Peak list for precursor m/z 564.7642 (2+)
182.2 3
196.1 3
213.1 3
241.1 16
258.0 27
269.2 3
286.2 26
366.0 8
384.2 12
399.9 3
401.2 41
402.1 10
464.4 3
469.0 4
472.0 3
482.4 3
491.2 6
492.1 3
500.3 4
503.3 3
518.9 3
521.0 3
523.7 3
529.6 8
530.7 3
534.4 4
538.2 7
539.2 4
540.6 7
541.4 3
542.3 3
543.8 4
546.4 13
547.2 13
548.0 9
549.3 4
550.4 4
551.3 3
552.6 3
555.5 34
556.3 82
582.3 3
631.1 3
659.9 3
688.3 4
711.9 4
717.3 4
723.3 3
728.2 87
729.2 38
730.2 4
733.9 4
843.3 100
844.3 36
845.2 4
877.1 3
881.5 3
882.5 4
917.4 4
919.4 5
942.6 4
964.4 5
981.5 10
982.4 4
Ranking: {"WVDPPKEEE": "very high, 99%"}
Mods: none
Precursor error: +0.3 ppm
Share of listed intensity explained: 57%
Backbone bonds with an ion: 4 of 8
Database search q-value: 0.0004
Observed mass: 1127.514 Da
Order not shown by the fragments: W1-V2, P4-K6
Assignments:
ion	m/z
a2	258.0
b2	286.2
b3	401.2
b3 M+1	402.1
parent-H2O++	555.5
b6	723.3
y6	728.2
y6 M+1	729.2
y7	843.3
y7 M+1	844.3
b8-NH3	964.4
b8	981.5
b8 M+1	982.4

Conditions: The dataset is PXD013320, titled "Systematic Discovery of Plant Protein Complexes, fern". The sample originates from Ceratopteris richardii. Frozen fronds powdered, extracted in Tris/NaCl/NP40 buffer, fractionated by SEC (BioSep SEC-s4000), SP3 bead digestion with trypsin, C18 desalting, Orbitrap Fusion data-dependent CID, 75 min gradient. Conditions of this sample: run type: fraction series; material: frond extract; extract: native extract, size exclusion chromatography. The peptides come from proteins digested with trypsin. Instrument = Orbitrap Fusion. Low-resolution MS/MS; allow 0.5 m/z on fragment masses.